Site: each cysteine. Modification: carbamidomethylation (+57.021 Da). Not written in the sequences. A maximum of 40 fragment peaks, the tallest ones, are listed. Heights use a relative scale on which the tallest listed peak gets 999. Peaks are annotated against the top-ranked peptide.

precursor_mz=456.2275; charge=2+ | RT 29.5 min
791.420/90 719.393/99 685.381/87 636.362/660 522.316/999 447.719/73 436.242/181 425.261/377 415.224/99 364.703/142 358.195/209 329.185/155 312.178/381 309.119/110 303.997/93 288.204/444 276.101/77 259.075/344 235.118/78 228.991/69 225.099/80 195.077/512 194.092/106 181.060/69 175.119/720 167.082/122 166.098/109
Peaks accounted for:
  175.119 y1
  288.204 y2
  425.261 y3
  522.316 y4
  636.362 y5
  276.101 b2
  719.393 y6-CH4SO
  259.075 b2-NH3
  447.719 parent-NH3++
  235.118 int(PH)
Peptide: QM[Oxidation]NPHIR, probability 99%
PTMs: oxidation on M2; Molecular formula: C37H62N14O11S; Precursor error: -4.2 ppm; Cleavages seen: 5 of 6; Protein match: Ubiquitin-like modifier-activating enzyme 1 (UBA1, P22314); Taxon: Homo sapiens; Observed mass: 910.440 Da; Stretches of unproven order: Q1-M2

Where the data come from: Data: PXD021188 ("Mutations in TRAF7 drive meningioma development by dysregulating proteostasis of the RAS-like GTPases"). Species sampled: Homo sapiens. The sample: material: primary meningeal cells; extract: tryptic digest, total proteome. Digestion: trypsin. Spectra from Q Exactive HF.